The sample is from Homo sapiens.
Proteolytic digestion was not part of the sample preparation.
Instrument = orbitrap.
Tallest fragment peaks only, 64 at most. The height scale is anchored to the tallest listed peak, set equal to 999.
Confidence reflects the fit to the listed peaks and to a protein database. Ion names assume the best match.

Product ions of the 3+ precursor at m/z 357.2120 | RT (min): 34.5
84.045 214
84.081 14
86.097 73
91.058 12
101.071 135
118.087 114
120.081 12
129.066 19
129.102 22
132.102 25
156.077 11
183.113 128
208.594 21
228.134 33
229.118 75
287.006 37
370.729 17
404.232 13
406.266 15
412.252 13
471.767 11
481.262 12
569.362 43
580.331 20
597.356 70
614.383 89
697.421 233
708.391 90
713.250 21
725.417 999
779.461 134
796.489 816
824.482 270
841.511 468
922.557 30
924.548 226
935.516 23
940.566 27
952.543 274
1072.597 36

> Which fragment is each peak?
ion	m/z
y1	118.09
b5	597.36
b6	725.42
b7	824.48
b8	952.54
y2-18	228.13
y2-17	229.12
b4-17	481.26
b5-17	580.33
b6-17	708.39
b7-17(2+)	404.23
b8-17	935.52
a5	569.36
a6	697.42
a7	796.49
a8	924.55
imm Q-17	84.05
imm Q	101.07

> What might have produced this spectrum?
RRQGVQVQV
P(correct): 0.99
Competing matches: none found